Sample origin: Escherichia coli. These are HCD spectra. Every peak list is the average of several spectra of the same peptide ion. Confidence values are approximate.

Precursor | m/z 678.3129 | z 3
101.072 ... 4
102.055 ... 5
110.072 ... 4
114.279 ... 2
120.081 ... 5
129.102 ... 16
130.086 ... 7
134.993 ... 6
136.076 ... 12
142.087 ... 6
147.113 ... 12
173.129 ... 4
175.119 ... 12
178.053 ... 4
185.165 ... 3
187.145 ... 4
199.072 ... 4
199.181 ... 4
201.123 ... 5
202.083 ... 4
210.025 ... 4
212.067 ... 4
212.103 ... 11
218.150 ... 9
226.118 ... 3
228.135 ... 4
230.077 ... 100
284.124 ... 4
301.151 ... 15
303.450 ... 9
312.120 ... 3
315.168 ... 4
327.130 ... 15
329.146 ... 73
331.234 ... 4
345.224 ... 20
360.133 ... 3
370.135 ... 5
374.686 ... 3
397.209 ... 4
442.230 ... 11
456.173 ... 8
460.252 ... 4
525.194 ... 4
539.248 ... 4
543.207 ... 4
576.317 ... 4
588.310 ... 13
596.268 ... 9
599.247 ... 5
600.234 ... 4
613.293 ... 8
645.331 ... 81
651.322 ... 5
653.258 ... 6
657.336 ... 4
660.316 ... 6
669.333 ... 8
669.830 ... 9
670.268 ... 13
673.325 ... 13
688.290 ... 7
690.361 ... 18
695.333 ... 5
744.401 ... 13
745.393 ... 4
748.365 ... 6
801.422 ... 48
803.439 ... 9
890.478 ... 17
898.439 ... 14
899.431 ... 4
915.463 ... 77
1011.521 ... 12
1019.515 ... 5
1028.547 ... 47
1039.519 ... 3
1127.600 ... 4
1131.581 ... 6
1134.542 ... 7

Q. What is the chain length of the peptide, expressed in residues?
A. The peptide has 19 residues.

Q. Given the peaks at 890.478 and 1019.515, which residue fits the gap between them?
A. The gap comes to 129.037. The residue that fits is glutamate (E), residue mass 129.043.

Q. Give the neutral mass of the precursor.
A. Take the m/z, subtract 1.00728, multiply what remains by 3, and you get 2031.917 Da.

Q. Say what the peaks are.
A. a_1 101.072, imm E 102.055, y_1-H2O 129.102, y_1-NH3 130.086, y_1 147.113, b_2-NH3 199.072, y_2-NH3 201.123, y_2 218.150, y_3 331.234, b_4-NH3 370.135, y_5 576.317, b_6-H2O 599.247, y_12^2 673.325, b_7 688.290, y_6 690.361, y_7 803.439, y_8 890.478, y_9 1019.515, y_10 1134.542

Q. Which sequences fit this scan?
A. QSNGETAPNDESINNMLAK
Probability correct: 99%

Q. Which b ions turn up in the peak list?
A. b7.

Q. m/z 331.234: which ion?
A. At m/z 331.234: y_3, corresponding to the last 3 residues (LAK), charge 1+.